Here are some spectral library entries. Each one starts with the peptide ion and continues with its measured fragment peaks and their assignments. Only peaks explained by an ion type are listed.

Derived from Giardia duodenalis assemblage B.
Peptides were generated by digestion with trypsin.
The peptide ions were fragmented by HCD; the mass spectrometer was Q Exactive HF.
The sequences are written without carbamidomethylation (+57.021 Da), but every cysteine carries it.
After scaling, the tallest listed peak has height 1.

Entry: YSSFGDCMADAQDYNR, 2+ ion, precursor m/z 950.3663
mass:1562.595 | rel:0.16 | label:y13
mass:1415.523 | rel:1.00 | label:y12
mass:1358.501 | rel:0.40 | label:y11
mass:1243.482 | rel:0.62 | label:y10
mass:1226.444 | rel:0.12 | label:y10-NH3
mass:1083.446 | rel:0.54 | label:y9
mass:952.416 | rel:0.84 | label:y8
mass:881.369 | rel:0.85 | label:y7
mass:766.346 | rel:0.98 | label:y6
mass:695.309 | rel:0.36 | label:y5
mass:567.255 | rel:0.36 | label:y4
mass:467.190 | rel:0.09 | label:b4-H2O
mass:452.225 | rel:0.57 | label:y3
mass:407.158 | rel:0.13 | label:int QDY
mass:389.148 | rel:0.10 | label:int MADA
mass:338.134 | rel:0.11 | label:b3
mass:333.085 | rel:0.11 | label:int GDC
mass:320.123 | rel:0.61 | label:b3-H2O
mass:289.162 | rel:0.20 | label:y2
mass:251.103 | rel:0.23 | label:b2
mass:235.108 | rel:0.14 | label:int SF
mass:233.093 | rel:0.29 | label:b2-H2O
mass:223.108 | rel:0.22 | label:a2
mass:207.114 | rel:0.38 | label:int SF-CO
mass:205.098 | rel:0.10 | label:int FG
mass:175.119 | rel:0.61 | label:y1
mass:136.076 | rel:0.73 | label:Y immonium
mass:133.044 | rel:0.12 | label:C(cam) immonium
Assignment confidence: 0.99

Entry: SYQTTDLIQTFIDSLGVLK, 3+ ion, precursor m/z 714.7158
mass:1203.657 | rel:0.11 | label:y11-NH3
mass:1133.559 | rel:0.11 | label:b10-H2O
mass:1092.630 | rel:0.41 | label:y10
mass:991.577 | rel:0.22 | label:y9
mass:922.442 | rel:0.11 | label:b8
mass:844.517 | rel:0.65 | label:y8
mass:809.364 | rel:0.18 | label:b7
mass:791.354 | rel:0.12 | label:b7-H2O
mass:731.432 | rel:0.56 | label:y7
mass:616.402 | rel:0.25 | label:y6
mass:601.837 | rel:0.12 | label:y11-H2O^2
mass:529.368 | rel:0.09 | label:y5
mass:431.212 | rel:0.08 | label:int TTDL
mass:416.288 | rel:0.17 | label:y4
mass:379.159 | rel:0.14 | label:b3
mass:270.179 | rel:0.09 | label:int LGV
mass:261.160 | rel:0.13 | label:int FI
mass:260.196 | rel:0.26 | label:y2
mass:251.102 | rel:0.18 | label:b2
mass:242.187 | rel:0.09 | label:y2-H2O
mass:242.150 | rel:0.11 | label:int IQ
mass:230.113 | rel:0.12 | label:int QT
mass:229.117 | rel:0.09 | label:int DL
mass:223.108 | rel:1.00 | label:a2
mass:212.103 | rel:0.23 | label:int QT-H2O
mass:201.123 | rel:0.19 | label:int SL
mass:173.129 | rel:0.21 | label:int SL-CO
Assignment confidence: 0.99